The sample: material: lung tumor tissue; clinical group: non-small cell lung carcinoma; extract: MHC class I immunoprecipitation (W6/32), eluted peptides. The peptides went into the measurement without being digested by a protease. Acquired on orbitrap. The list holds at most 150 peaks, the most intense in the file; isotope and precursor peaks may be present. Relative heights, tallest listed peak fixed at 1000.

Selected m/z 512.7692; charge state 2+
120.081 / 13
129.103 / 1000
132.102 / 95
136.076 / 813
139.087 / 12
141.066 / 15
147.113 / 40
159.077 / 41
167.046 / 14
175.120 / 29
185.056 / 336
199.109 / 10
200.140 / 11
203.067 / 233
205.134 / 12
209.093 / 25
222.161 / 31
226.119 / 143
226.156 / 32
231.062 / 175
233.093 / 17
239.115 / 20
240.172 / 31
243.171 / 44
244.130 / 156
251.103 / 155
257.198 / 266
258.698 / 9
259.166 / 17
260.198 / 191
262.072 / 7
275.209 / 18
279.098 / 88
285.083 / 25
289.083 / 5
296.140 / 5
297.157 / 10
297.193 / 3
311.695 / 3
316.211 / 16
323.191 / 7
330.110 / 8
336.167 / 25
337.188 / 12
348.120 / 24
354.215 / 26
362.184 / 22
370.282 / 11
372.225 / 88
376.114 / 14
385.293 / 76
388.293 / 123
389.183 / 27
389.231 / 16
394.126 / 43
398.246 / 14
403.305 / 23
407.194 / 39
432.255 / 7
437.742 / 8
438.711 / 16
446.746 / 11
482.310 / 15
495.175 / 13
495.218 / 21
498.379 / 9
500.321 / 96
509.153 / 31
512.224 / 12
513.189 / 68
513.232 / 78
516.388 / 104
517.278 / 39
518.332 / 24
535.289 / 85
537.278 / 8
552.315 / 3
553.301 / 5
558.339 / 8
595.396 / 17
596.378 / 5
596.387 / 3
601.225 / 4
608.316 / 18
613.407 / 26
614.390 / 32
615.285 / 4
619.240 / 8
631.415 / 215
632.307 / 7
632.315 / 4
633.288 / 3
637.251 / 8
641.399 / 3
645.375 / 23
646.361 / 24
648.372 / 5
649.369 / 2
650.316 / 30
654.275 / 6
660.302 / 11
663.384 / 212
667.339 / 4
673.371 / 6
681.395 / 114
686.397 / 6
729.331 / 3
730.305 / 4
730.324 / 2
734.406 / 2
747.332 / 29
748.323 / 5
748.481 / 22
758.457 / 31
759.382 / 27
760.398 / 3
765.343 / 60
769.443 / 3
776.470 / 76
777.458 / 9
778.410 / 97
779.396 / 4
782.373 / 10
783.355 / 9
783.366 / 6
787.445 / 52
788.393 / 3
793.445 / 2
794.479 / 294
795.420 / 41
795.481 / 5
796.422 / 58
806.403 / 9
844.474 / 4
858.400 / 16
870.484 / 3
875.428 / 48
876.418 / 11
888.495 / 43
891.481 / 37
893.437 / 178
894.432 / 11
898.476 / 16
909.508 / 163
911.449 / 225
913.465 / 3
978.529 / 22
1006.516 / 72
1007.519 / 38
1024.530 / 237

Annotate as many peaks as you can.
136.076 immonium Y, 794.479 y6, 1024.530 parent, 203.067 a2, 631.415 y5, 260.198 y2, 893.437 b7, 231.062 b2, 909.508 y7, 388.293 y3, 516.388 y4, 500.321 int. DKKK, 132.102 y1, 372.225 int. DKK, 535.289 int. YDKK, 385.293 int. KKK, 776.470 y6-H2O, 765.343 b6, 875.428 b7-H2O, 243.171 y2-NH3, 394.126 b3, 407.194 int. YDK, 614.390 y5-NH3, 509.153 b4, 747.332 b6-H2O, 613.407 y5-H2O, 316.211 y5++, 438.711 b7-NH3++, 389.231 y6-NH3++, 376.114 b3-H2O, 876.418 b7-NH3, 370.282 y3-H2O, 446.746 y7-NH3++, 498.379 y4-H2O, 777.458 y6-NH3, 258.698 y4++, 637.251 b5, 619.240 b5-H2O, 748.323 b6-NH3, 795.481 y6 13C

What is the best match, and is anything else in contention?
DDYDKKKL (confident, 99%)

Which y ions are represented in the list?
y1, y2, y3, y4, y5, y6 and y7.

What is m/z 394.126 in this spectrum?
The identity of the m/z 394.126 peak is b3: the first 3 residues (DDY), charge 1+.

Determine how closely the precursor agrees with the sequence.
That is an error of +0.2 ppm, since the calculated m/z is 512.7691.

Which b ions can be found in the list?
b2, b3, b4, b5, b6 and b7.